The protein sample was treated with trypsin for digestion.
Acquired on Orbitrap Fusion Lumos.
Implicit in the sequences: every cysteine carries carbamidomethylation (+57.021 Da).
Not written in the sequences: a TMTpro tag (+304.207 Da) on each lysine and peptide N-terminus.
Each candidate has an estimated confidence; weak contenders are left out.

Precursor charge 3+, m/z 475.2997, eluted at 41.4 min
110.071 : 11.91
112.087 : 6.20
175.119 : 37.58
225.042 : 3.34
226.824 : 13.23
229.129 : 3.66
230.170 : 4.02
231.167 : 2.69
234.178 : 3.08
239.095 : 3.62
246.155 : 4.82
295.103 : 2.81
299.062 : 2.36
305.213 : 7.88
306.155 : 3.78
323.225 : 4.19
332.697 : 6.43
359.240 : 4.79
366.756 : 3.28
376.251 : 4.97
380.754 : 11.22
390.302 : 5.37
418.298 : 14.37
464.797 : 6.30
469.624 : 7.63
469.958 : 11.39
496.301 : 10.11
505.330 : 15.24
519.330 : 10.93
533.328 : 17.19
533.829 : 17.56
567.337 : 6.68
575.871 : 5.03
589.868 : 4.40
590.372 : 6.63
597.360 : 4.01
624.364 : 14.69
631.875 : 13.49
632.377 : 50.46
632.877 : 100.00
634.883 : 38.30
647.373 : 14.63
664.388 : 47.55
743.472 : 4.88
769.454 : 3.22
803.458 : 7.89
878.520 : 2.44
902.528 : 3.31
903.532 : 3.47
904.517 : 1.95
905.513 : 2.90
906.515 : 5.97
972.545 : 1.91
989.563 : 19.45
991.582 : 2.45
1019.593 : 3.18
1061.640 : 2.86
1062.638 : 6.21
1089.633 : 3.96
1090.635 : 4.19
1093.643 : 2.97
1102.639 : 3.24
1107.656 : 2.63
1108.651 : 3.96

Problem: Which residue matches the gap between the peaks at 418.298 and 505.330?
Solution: That is a gap of 87.032, so it matches serine (S) (residue mass 87.032).

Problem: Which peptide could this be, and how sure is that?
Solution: LSVRPAHLAR
Reliability: firm, 99%

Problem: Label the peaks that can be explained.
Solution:
* 110.071 = imm(H)
* 112.087 = imm(R-NH3)
* 175.119 = y1
* 229.129 = y2-NH3
* 246.155 = y2
* 305.213 = cleaved tag
* 306.155 = int(PAH)
* 332.697 = y6++
* 359.240 = y3
* 380.754 = b4++
* 390.302 = a1
* 418.298 = b1
* 464.797 = b6++
* 469.624 = parent-NH3+++
* 469.958 = parent-NH3+++ M+1
* 496.301 = y4
* 505.330 = b2
* 533.328 = b7++
* 533.829 = b7++ M+1
* 567.337 = y5
* 589.868 = b8++
* 664.388 = y6
* 743.472 = b4-NH3
* 803.458 = y7-NH3
* 902.528 = y8-NH3
* 903.532 = y8-NH3 M+1
* 989.563 = y9-NH3